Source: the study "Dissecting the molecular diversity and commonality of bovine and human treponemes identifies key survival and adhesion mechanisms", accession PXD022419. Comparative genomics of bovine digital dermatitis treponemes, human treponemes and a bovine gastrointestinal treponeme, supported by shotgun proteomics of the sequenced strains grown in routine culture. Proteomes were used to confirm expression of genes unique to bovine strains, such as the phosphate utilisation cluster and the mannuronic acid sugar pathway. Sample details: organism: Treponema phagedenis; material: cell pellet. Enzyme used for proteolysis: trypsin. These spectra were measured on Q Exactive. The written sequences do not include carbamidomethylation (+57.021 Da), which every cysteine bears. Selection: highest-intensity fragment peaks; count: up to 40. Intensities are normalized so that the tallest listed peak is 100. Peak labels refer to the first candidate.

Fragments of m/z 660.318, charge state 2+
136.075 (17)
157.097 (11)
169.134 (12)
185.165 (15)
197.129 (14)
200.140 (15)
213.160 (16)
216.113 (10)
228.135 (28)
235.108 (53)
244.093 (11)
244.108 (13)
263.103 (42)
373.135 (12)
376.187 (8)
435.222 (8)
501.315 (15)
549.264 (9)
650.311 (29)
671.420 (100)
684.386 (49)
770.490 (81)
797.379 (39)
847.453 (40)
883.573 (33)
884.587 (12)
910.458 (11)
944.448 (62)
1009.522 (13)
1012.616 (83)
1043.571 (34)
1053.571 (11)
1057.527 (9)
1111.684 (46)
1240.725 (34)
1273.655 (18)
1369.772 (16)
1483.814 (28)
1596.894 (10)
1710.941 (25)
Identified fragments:
235.108 a2
263.103 b2
376.187 b3
435.222 y4
549.264 y5
650.311 y6
797.379 y7
944.448 y8
1057.527 y9
Proposed sequence: DFIFFTNNSSK
ID confidence: high, 99%
Modified residues: none
Calculated mass: 1318.6194 Da
Matched intensity: 24%
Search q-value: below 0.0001
Measured neutral mass: 1318.621 Da
Order taken from the database: D1-F2, N8-K11